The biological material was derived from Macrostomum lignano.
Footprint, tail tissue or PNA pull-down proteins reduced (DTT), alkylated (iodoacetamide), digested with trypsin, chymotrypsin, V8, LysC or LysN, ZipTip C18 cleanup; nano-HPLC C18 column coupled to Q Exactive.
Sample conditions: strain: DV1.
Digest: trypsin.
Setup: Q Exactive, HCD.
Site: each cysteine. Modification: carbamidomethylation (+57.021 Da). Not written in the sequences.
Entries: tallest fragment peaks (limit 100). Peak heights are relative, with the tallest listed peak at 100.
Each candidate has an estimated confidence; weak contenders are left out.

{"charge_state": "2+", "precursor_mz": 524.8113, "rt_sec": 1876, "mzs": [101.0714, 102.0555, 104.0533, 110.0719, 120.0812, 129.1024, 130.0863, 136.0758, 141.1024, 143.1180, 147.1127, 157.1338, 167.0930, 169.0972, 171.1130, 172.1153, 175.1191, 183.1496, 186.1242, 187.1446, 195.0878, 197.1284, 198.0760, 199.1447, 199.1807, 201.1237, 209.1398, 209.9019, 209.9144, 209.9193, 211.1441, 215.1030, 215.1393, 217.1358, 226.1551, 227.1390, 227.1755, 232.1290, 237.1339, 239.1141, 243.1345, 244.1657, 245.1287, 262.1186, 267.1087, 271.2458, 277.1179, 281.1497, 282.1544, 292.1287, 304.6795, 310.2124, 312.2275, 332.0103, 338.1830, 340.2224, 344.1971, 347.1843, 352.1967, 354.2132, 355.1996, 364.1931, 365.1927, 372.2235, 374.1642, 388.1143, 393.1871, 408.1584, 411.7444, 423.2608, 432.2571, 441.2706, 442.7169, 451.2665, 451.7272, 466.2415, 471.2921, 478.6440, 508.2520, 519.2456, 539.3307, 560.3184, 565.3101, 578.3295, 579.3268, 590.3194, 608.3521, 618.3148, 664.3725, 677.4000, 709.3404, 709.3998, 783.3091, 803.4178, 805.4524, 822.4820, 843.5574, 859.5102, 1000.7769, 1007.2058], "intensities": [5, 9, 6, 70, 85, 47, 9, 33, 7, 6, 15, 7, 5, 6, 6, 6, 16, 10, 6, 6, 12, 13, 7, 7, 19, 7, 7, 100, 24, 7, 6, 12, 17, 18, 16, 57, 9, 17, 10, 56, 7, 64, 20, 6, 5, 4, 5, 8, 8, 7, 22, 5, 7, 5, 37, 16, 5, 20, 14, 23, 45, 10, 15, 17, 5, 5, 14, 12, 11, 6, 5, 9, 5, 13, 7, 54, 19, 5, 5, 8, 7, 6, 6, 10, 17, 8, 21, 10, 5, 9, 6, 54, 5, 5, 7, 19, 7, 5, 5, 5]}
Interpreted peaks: y1 +K (147.1127), y2 +P (244.1657), y3 +Q (372.2235), y4 +V (471.2921), y5 +H (608.3521), y5^2 (304.6795), y6 +T (709.3998), y6^2 (355.1996), y7 +I (822.4820), y7^2 (411.7444), b2 +(+42.01)-AL (227.1390), b3 +I (340.2224), b4 +T (441.2706), b5 +H (578.3295), b6 +V (677.4000), b7 +Q (805.4524), y1-H2O (129.1024), y1-NH3 (130.0863), y2-H2O (226.1551), y3-H2O (354.2132), b4-H2O (423.2608), b5-H2O (560.3184), a2 (199.1447), a3 (312.2275), internal THV (338.1830), internal ITH (352.1967), internal HVQ (365.1927), internal ITHV (451.2665), internal THVQ (466.2415), imm. Q (101.0714), imm. H (110.0719)
Proposed sequence: (+42.01)-ALITHVQPK [99%]
Molecular formula: C48H81N13O13; Theoretical neutral mass: 1047.6077 Da; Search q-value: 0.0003; Neutral mass: 1047.608 Da